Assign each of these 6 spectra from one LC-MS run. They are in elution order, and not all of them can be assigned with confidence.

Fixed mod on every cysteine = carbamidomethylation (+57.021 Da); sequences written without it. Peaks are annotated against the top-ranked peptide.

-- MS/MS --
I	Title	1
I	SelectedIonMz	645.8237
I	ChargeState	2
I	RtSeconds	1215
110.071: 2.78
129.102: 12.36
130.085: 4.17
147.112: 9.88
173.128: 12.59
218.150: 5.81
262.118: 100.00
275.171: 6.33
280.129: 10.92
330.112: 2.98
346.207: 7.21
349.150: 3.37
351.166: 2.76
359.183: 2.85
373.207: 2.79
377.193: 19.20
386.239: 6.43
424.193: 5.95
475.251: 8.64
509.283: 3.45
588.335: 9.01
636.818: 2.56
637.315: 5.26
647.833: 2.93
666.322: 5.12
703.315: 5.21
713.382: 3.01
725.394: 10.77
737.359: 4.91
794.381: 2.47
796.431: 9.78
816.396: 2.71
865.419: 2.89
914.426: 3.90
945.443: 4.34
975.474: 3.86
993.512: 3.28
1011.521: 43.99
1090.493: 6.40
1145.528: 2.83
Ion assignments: {"imm H": 110.07, "y1-H2O": 129.10, "y1-NH3": 130.09, "y1": 147.11, "y2": 218.15, "b2-H2O": 262.12, "y3": 275.17, "b2": 280.13, "y4": 346.21, "b3-H2O": 349.15, "int(SQAH)": 424.19, "y5": 475.25, "y6": 588.34, "precursor-H2O^2": 636.82, "precursor-NH3^2": 637.32, "b6": 703.32, "y7": 725.39, "y8": 796.43, "b7": 816.40, "b8": 945.44, "y10-H2O": 993.51, "y10": 1011.52}
Interpretation: EKSQAHIEAGAK plus a sodium ion in place of a proton (+21.982 Da), site not determined
Posterior probability: 90%

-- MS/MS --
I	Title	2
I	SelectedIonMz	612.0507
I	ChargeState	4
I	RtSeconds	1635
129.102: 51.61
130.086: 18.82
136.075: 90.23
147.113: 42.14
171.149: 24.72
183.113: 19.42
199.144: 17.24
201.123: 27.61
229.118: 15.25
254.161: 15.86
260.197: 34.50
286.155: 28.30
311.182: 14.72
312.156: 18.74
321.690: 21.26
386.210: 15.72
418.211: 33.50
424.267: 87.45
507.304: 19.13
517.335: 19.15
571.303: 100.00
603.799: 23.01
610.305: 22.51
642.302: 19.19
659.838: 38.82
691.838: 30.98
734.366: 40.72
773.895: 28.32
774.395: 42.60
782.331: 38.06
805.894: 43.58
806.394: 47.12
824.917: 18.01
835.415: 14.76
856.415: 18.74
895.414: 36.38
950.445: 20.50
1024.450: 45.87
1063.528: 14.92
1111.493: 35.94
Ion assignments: {"y1-H2O": 129.10, "y1-NH3": 130.09, "imm Y": 136.08, "y1": 147.11, "int(DL-CO)": 201.12, "int(DL)": 229.12, "b2": 254.16, "y2": 260.20, "b5^2": 286.16, "b3": 311.18, "b7^2": 418.21, "b4": 424.27, "b5-CH4SO": 507.30, "y4": 517.34, "b5": 571.30, "y10^2": 642.30, "y11^2": 691.84, "b6": 734.37, "y13^2": 805.89, "y13^2 13C": 806.39, "b7": 835.42, "y14^2": 856.42, "b8": 950.45, "b9": 1063.53}
Interpretation: RPGLM(ox)YTDLVMKDM(diox)NDKEIK
Posterior probability: 70%
Not ruled out: RPGLM(ox)YTDLVM(diox)KDMNDKEIK (15%)
These differ only in where the modification sits.

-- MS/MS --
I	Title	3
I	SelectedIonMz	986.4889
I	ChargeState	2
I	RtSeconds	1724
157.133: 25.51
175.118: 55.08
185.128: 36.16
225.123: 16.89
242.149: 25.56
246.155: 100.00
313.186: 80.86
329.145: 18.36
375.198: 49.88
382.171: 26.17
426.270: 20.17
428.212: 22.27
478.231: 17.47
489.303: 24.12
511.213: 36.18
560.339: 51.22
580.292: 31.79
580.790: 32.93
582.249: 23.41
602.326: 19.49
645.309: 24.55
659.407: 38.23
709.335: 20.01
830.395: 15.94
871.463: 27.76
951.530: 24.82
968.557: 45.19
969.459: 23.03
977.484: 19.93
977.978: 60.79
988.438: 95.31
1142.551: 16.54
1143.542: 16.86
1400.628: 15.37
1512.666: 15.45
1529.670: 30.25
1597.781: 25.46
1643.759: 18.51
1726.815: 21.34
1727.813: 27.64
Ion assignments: {"a2": 157.13, "y1": 175.12, "b2": 185.13, "int(LQ)": 242.15, "y2": 246.16, "b3": 313.19, "y3": 375.20, "b4": 426.27, "int(INEA)": 428.21, "y10^2": 580.29, "y10^2 13C": 580.79, "y5": 602.33, "y12^2": 709.34, "y14^2": 830.40, "precursor-H2O^2": 977.48, "precursor-NH3^2": 977.98, "y10-NH3": 1142.55, "y12-NH3": 1400.63, "y13-NH3": 1529.67, "b14": 1597.78, "b15": 1726.82, "b15 13C": 1727.81}
Interpretation: ALQIQ(deam)EEGTENRINEAR
Posterior probability: 80%
Not ruled out: ALQIQEEGTENRIN(deam)EAR (20%)
These differ only in where the modification sits.

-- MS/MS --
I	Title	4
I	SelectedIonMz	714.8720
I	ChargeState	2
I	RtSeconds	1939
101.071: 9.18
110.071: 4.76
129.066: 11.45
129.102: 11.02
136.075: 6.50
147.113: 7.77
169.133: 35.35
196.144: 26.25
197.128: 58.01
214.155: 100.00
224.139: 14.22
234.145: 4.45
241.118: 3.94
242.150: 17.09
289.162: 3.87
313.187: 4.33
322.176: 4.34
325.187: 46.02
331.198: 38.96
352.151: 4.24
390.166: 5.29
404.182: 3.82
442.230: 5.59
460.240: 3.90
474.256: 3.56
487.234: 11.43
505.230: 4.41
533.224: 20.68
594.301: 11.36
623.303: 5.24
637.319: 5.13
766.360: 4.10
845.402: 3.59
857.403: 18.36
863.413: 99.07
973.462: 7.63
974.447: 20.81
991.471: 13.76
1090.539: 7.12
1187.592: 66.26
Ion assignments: {"a1": 101.07, "y1-H2O": 129.10, "imm Y": 136.08, "y1": 147.11, "int(PV-CO)": 169.13, "int(PV)": 197.13, "a2": 214.16, "b2-H2O": 224.14, "y2": 234.15, "int(PE(me))": 241.12, "b2": 242.15, "y3-H2O": 313.19, "b3-NH3": 322.18, "int(PVQ)": 325.19, "y3": 331.20, "int(YEP)": 390.17, "int(PE(me)Y)": 404.18, "y4-H2O": 442.23, "y4": 460.24, "y8-H2O^2": 487.23, "int(PE(me)YE)": 533.22, "y10^2": 594.30, "y5": 623.30, "y6": 766.36, "y7-H2O": 845.40, "y7": 863.41, "y8-H2O": 973.46, "y8-NH3": 974.45, "y8": 991.47, "y9": 1090.54, "y10": 1187.59}
Interpretation: QIPVQPE(me)YEPSK
Posterior probability: 85%

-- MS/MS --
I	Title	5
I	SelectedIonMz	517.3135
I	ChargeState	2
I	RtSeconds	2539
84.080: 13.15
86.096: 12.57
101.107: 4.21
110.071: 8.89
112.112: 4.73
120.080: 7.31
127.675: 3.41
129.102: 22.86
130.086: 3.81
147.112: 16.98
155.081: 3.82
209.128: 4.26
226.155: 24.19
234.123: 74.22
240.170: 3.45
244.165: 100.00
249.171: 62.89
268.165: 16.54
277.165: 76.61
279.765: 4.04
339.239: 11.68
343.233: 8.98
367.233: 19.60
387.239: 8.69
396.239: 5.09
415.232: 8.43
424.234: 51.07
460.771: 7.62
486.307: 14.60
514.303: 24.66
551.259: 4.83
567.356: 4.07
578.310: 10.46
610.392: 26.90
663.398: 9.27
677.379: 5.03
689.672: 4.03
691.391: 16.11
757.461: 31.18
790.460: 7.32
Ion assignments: {"imm K-NH3": 84.08, "imm L/I": 86.10, "imm K": 101.11, "imm H": 110.07, "a1": 112.11, "imm F": 120.08, "y1-H2O": 129.10, "y1-NH3": 130.09, "y1": 147.11, "int(PG)": 155.08, "y2-H2O": 226.16, "y2": 244.17, "a2": 249.17, "int(PGI)": 268.17, "b2": 277.17, "y3": 343.23, "int(PGIV)": 367.23, "a3": 396.24, "int(FPGI)": 415.23, "b3": 424.23, "b5": 578.31, "y6": 610.39, "a6": 663.40, "b6": 691.39, "y7": 757.46, "b7": 790.46}
Interpretation: (+26)-LHFPGIVPK
Posterior probability: 65%

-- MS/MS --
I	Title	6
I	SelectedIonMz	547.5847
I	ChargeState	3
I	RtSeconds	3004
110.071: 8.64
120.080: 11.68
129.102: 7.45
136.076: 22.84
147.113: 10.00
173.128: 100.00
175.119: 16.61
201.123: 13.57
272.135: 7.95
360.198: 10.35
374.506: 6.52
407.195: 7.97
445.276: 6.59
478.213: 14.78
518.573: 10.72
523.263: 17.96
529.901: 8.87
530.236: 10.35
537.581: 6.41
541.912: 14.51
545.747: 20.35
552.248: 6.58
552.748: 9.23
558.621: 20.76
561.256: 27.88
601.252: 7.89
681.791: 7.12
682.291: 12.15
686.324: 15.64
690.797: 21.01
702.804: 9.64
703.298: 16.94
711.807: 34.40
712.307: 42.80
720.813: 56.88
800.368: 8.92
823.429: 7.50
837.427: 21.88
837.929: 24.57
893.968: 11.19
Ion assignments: {"imm F": 120.08, "imm Y": 136.08, "a2": 173.13, "y1": 175.12, "b2": 201.12, "y2-NH3": 272.14, "y3": 360.20, "y13^3": 518.57, "y4": 523.26, "precursor-NH3^3": 541.91, "y5": 686.32, "y12-H2O^2": 711.81, "y12-NH3^2": 712.31, "y12^2": 720.81, "y6": 800.37}
Interpretation: SIGFDGLLNYYANR and a calcium ion in place of two protons (+37.947 Da), position not fixed by the fragments
Posterior probability: 40%

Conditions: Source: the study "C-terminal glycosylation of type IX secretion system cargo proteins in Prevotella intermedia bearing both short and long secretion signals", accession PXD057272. The sample material stems from Prevotella intermedia ATCC 25611 = DSM 20706. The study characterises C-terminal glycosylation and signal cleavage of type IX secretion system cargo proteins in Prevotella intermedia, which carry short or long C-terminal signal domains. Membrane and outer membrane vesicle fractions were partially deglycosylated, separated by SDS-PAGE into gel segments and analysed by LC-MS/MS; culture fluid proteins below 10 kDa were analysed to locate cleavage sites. Experimental condition: strain: ATCC 25611; medium: brain-heart infusion and tryptic soy broth with hemin, vitamin K and cysteine; time: 24 h growth. The protein sample was treated with trypsin for digestion. The mass spectrometer used for acquisition was Orbitrap Fusion Lumos.